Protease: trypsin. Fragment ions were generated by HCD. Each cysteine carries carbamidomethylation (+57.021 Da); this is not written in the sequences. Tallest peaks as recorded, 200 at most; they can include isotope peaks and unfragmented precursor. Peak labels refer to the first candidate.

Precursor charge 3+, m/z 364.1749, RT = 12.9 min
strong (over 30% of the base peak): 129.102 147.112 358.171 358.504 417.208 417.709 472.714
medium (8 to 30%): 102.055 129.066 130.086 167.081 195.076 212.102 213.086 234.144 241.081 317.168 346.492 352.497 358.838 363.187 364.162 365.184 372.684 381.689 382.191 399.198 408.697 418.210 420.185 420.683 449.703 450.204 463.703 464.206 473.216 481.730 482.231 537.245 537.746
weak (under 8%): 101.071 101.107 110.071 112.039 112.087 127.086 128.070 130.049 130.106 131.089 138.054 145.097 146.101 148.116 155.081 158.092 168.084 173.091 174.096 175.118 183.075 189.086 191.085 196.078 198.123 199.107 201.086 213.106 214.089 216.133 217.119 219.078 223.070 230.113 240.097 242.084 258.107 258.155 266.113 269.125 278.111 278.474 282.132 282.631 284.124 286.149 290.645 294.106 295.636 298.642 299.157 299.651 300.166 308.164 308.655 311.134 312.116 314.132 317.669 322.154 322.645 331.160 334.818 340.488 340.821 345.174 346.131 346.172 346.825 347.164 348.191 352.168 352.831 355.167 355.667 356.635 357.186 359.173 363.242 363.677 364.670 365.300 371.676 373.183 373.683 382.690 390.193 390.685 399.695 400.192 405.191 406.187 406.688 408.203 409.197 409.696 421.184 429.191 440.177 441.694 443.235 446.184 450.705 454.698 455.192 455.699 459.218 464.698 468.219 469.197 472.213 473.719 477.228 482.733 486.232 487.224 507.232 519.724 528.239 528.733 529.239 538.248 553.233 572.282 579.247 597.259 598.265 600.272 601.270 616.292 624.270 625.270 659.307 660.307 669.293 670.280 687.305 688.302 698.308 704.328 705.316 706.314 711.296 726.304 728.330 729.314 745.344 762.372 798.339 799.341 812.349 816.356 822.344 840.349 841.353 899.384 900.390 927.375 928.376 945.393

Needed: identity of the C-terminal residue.
It is lysine (K).

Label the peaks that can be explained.
a1 101.071, Imm-K 101.107, Imm-E 102.055, Imm-R-NH3 112.087, y1-H2O 129.102, y1-NH3 130.086, y1-H2O isotope 130.106, y1-NH3 isotope 131.089, y1 147.112, y1 isotope 148.116, int EA-CO 173.091, int EA-CO isotope 174.096, int EA-H2O 183.075, int EA 201.086, y2-H2O 216.133, y2-NH3 217.119, a2 230.113, y2 234.144, b2-H2O 240.097, b2-NH3 241.081, b2-NH3 isotope 242.084, b2 258.107, int ER-CO 258.155, y7 3+ 278.474, int ER 286.149, b5-H2O 2+ 298.642, y5-H2O 2+ 308.164, y5-NH3 2+ 308.655, b3-H2O 311.134, b3-NH3 312.116, y5 2+ 317.168, y5 2+ isotope 317.669, y3-NH3 331.160, y3 348.191, int AER 357.186, parent-H2O 3+ 358.171, parent-H2O 3+ isotope 358.504, parent-H2O 3+ 2nd isotope 358.838, parent-H2O 3+ 3rd isotope 359.173, y6-H2O 2+ 372.684, y6-H2O 2+ isotope 373.183, y6-H2O 2+ 2nd isotope 373.683, y6 2+ 381.689, y6 2+ isotope 382.191, y6 2+ 2nd isotope 382.690, int REN 400.192, y7-H2O 2+ 408.203, y7-NH3 2+ 408.697, y7-NH3 2+ isotope 409.197, y7-NH3 2+ 2nd isotope 409.696, y7 2+ 417.208, y7 2+ isotope 417.709, y7 2+ 2nd isotope 418.210, b7-H2O 2+ 420.185, b7-H2O 2+ isotope 420.683, b7-H2O 2+ 2nd isotope 421.184, b7 2+ 429.191, b4-H2O 440.177, y4-H2O 459.218, b8-H2O 2+ 463.703, b8-H2O 2+ isotope 464.206, y4 477.228, y8 2+ 481.730, y8 2+ isotope 482.231, y8 2+ 2nd isotope 482.733, int EAER 486.232, int RENS 487.224, int EREN 529.239, b5-NH3 597.259, b6-NH3 726.304, y6-NH3 745.344, y6 762.372, b7-NH3 840.349, b7-NH3 isotope 841.353, b8-NH3 927.375, b8-NH3 isotope 928.376

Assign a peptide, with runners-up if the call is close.
QEAERENSK 99%